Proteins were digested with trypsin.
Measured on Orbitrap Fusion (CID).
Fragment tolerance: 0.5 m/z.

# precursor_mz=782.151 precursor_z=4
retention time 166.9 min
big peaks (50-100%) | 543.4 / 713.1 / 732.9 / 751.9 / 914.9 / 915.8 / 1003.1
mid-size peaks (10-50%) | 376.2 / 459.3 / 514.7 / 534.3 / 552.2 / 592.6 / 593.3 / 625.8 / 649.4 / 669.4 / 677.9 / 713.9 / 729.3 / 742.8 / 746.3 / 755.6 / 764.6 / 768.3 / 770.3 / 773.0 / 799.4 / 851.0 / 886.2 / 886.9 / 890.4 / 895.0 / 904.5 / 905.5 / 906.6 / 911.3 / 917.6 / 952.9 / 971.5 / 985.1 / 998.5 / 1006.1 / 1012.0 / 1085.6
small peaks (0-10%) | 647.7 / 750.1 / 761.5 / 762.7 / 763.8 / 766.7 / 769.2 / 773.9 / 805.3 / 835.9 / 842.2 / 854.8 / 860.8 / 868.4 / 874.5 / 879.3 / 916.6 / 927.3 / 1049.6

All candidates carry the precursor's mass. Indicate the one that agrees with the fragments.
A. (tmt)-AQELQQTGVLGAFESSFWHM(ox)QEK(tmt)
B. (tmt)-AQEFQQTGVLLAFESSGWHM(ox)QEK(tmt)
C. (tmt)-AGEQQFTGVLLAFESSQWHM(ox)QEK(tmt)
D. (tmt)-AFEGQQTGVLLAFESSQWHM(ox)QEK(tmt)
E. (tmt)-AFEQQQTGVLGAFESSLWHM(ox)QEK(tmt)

A, peptide (tmt)-AQELQQTGVLGAFESSFWHM(ox)QEK(tmt). Count of matched b and y ions: 16 for A, 6 for B, 7 for C, 8 for D and 6 for E.

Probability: 98%
Identified fragments:
- 376.2: y1
- 917.6: y5
- 459.3: y5++
- 625.8: y7++
- 851.0: y11++
- 914.9: y13++
- 971.5: y14++
- 1049.6: y16++
- 799.4: b5
- 927.3: b6
- 1085.6: b8
- 677.9: b11++
- 895.0: b15++
- 1003.1: b17-H2O++
- 713.1: y9++ or b12++
- 1012.0: b17++ or y15-H2O++